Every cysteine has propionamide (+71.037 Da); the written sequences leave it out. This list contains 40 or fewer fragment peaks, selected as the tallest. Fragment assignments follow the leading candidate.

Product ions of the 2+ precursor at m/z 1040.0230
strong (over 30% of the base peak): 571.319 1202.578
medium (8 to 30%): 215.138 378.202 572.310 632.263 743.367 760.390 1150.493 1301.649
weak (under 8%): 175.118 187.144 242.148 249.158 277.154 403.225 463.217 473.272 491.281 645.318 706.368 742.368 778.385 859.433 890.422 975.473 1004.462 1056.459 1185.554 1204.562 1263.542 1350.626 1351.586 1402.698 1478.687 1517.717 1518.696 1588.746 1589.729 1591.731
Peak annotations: y4 403.225, y6 +PA 571.319, y8 +GD 743.367, y9 +F 890.422, y10 +N 1004.462, y12 +PT 1202.578, y13 +V 1301.649, y14 +T 1402.698, y15 +D 1517.717, y16 +A 1588.746, b2 +TL 215.138, b3 +Y 378.202, b4 +L 491.281, b7 +ADT 778.385, y12-17 1185.554, b4-18 473.272, b7-18 760.390, a2 187.144, internal LY-28 249.158, internal LY 277.154, internal YLAD 463.217, internal PTNFGD 632.263
Matches:
1) TLYLADTVPTNFGDPAGAQK (very high)
Elemental formula: C93H143N23O31
Theoretical neutral mass: 2078.0320 Da
Precursor mass error: -0.3 ppm
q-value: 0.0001
Neutral mass: 2078.031 Da

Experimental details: The protein sample was treated with trypsin for digestion. Instrument: Orbitrap Exploris 240 (fragmentation by HCD).